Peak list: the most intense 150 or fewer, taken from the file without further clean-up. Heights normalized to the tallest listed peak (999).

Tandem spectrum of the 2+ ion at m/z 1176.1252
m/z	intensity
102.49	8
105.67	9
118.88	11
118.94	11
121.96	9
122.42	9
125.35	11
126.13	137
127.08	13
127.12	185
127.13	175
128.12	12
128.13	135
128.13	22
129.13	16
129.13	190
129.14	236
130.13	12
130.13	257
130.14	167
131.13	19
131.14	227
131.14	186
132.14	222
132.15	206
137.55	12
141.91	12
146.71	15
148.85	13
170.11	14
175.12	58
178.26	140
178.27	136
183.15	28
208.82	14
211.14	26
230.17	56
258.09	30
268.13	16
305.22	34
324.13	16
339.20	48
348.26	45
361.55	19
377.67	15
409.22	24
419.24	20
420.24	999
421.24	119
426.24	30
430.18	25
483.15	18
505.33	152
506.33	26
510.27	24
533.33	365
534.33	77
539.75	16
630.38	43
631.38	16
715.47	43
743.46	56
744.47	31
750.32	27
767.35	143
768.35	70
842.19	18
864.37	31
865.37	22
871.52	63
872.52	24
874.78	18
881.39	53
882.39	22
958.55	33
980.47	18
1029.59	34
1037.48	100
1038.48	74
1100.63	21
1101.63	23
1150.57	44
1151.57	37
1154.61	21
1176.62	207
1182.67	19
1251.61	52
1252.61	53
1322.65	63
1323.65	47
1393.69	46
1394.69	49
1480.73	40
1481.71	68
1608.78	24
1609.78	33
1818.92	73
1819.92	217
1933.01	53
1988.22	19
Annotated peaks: 126.13 = reporter; 127.12 = reporter; 127.13 = reporter; 128.12 = reporter; 128.13 = reporter; 128.13 = reporter; 129.13 = reporter; 129.13 = reporter; 129.14 = reporter; 130.13 = reporter; 130.13 = reporter; 130.14 = reporter; 131.13 = reporter; 131.14 = reporter; 131.14 = reporter; 132.14 = reporter; 132.15 = reporter; 175.12 = y1; 183.15 = internal IP-CO; 211.14 = internal IP; 258.09 = internal PC[Carbamidomethyl]; 305.22 = intact tag; 339.20 = internal PLQ; 409.22 = y3; 420.24 = b1; 421.24 = b1 isotope; 426.24 = internal PLQS; 430.18 = internal PC[Carbamidomethyl]TA; 505.33 = a2; 506.33 = a2 isotope; 510.27 = y4; 533.33 = b2; 534.33 = b2 isotope; 630.38 = b3; 631.38 = b3 isotope; 715.47 = a4; 743.46 = b4; 744.47 = b4 isotope; 750.32 = y6-NH3; 767.35 = y6; 768.35 = y6 isotope; 864.37 = y7-NH3; 865.37 = y7-NH3 isotope; 871.52 = b5; 872.52 = b5 isotope; 881.39 = y7; 882.39 = y7 isotope; 958.55 = b6; 980.47 = y8; 1029.59 = b7; 1037.48 = y9; 1038.48 = y9 isotope; 1100.63 = b8; 1101.63 = b8 isotope; 1150.57 = y10; 1151.57 = y10 isotope; 1251.61 = y11; 1252.61 = y11 isotope; 1322.65 = y12; 1323.65 = y12 isotope; 1393.69 = y13; 1394.69 = y13 isotope; 1480.73 = y14; 1608.78 = y15; 1609.78 = y15 isotope; 1818.92 = y17
Suggested sequence: [TMTpro]-DIPLQSAATLGVNPC[Carbamidomethyl]TAYR [99%]
Modified residues: a TMTpro tag on the N-terminus and carbamidomethylation on C15 | Chemical formula: C96[13C]7H168N26[15N]2O32S | Theoretical neutral mass: 2350.2276 Da | Share of listed intensity explained: 82% | Bonds covered: 16 of 18 | Species: Mus musculus

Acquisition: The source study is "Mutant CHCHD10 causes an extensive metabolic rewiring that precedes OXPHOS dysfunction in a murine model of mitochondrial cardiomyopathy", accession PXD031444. Species: Mus musculus. Experimental condition: material: heart. Enzyme: trypsin. Acquisition: HCD on Orbitrap Fusion Lumos.